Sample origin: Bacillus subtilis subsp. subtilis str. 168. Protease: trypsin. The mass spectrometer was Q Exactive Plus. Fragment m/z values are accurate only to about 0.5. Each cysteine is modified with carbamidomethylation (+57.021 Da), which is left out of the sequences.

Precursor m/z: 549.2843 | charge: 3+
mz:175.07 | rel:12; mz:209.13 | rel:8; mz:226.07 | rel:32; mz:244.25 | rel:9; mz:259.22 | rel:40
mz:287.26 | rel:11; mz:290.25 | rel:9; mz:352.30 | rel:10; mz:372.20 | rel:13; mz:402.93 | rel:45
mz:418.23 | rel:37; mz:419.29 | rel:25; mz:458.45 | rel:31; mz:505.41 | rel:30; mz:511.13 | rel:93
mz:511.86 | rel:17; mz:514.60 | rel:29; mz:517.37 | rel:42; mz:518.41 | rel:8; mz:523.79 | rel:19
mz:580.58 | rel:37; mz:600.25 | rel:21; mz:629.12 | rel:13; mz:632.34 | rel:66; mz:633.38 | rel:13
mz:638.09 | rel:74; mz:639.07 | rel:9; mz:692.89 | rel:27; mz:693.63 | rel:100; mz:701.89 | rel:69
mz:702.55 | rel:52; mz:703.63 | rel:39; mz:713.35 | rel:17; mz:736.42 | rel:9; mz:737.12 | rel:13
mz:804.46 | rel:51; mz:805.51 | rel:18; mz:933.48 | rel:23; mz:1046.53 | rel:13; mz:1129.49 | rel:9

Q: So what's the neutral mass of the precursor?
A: That works out to 1644.831 Da: (m/z − 1.00728) × 3.

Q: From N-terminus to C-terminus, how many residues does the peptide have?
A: The peptide has 14 residues.

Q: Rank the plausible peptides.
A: DKQDILETADVKDR
Certainty: 99%

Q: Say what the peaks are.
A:
175.07 y1
244.25 b4²⁺ or b2
259.22 y4²⁺
290.25 y2
352.30 y6²⁺
372.20 b3
402.93 y7²⁺
418.23 y3
511.13 y13³⁺
517.37 y4
518.41 y4+i
523.79 y9²⁺
580.58 y10²⁺
600.25 b5
632.34 y5
633.38 y5+i
638.09 y11²⁺
692.89 y12-H2O²⁺
701.89 y12²⁺
713.35 b6
736.42 b13²⁺
804.46 y7
805.51 y7+i
933.48 y8
1046.53 y9
1129.49 b10

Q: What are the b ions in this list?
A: b3, b5, b6, b10 and b13.

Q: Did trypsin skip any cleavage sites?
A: The sequence shows 2: after K2 and K12.

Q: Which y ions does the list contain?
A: y1, y2, y3, y4, y5, y6, y7, y8, y9, y10, y11, y12 and y13.